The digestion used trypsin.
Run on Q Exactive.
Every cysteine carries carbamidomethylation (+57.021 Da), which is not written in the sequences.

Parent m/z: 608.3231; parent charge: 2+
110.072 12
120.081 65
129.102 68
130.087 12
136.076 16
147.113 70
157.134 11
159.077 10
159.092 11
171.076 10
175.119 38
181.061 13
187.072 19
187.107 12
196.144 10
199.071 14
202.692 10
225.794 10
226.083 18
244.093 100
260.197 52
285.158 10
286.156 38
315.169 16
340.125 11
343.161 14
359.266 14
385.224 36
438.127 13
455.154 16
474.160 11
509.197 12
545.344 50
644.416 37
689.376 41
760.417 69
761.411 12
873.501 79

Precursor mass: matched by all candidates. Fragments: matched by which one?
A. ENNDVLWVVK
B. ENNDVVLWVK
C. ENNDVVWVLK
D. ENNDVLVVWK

The peptide is ENNDVVWVLK (C). The b and y ions that match come to 3 for A, 4 for B, 6 for C and 3 for D.

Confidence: secure
Assignments:
y1	147.11
y2	260.20
y3	359.27
y4	545.34
y5	644.42
b2	244.09
y1-H2O	129.10
y1-NH3	130.09
b2-H2O	226.08
b3-H2O	340.13
b4-H2O	455.15
int. VVW	385.22
imm W	159.09